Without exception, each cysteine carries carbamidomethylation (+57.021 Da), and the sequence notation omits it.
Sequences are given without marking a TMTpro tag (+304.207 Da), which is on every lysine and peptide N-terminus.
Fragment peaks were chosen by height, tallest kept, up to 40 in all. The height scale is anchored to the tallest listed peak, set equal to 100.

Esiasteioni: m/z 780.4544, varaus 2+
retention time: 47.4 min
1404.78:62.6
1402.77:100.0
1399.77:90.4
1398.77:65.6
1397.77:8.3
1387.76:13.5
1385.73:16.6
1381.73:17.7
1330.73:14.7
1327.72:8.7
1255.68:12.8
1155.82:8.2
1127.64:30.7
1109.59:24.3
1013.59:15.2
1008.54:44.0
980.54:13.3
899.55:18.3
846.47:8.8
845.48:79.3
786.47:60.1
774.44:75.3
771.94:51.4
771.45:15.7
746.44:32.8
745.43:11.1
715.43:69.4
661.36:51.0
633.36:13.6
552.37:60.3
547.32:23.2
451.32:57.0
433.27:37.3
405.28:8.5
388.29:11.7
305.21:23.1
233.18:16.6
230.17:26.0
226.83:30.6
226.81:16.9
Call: QNNLAYTK, probability 99%
PTMs: only the fixed ones | Monoisotopic mass: 1558.8964 Da | Error: -1.4 ppm | Intensity explained: 59% | Cleavages seen: 7 of 7 | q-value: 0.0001 | Stretches of unproven order: none
Explained peaks: [(451.32, "y1"), (552.37, "y2"), (715.43, "y3"), (786.47, "y4"), (899.55, "y5"), (1013.59, "y6"), (1127.64, "y7"), (433.27, "b1"), (547.32, "b2"), (661.36, "b3"), (774.44, "b4"), (845.48, "b5"), (1008.54, "b6"), (1109.59, "b7"), (405.28, "a1"), (633.36, "a3"), (746.44, "a4"), (771.45, "parent-H2O^2"), (771.94, "parent-NH3^2"), (305.21, "cleaved tag")]

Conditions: Enzyme used for proteolysis: trypsin. For these measurements the instrument was Orbitrap Fusion Lumos.